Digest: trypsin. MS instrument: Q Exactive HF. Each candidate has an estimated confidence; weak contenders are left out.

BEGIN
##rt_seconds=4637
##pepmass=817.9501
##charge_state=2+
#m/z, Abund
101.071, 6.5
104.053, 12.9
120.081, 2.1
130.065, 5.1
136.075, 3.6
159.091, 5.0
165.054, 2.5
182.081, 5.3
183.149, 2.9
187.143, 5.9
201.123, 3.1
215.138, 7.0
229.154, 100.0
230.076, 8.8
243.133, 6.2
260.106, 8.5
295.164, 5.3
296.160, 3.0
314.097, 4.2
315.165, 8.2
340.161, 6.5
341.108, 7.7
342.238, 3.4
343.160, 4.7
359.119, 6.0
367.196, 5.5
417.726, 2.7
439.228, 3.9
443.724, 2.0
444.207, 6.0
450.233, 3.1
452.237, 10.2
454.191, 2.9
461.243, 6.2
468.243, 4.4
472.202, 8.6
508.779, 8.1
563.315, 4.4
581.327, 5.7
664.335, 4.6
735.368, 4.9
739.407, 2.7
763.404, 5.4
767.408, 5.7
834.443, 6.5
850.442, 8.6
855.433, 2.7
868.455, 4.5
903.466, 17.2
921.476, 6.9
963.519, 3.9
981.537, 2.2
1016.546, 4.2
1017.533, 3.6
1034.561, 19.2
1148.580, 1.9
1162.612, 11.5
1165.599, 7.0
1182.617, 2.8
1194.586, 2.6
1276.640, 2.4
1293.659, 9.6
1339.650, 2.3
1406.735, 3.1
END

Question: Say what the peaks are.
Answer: 229.154 [y2]; 1034.561 [b10]; 903.466 [b9-H2O]; 104.053 [M immonium]; 1293.659 [b12]; 260.106 [int(MQ)]; 1165.599 [b11]; 921.476 [b9]; 101.071 [Q immonium]; 340.161 [int(PQN)]; 834.443 [b8]; 763.404 [b7]; 664.335 [int(PQNPNL)]; 1016.546 [b10-H2O]; 439.228 [b4]; 1017.533 [b10-NH3]; 342.238 [y3]; 201.123 [int(SL)]; 1406.735 [b13]; 1276.640 [b12-NH3]; 1148.580 [b11-NH3]

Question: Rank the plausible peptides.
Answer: VPQNPNLASLMQIPL
Est. probability: 99%

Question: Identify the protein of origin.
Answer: Nascent polypeptide-associated complex subunit alpha, muscle-specific form-like isoform X1 (LOC116289450, A0A6P8H9N4, Actinia tenebrosa), residues 1197 to 1211.

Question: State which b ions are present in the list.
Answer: b4, b7, b8, b9, b10, b11, b12 and b13.

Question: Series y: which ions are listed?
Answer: y2 and y3.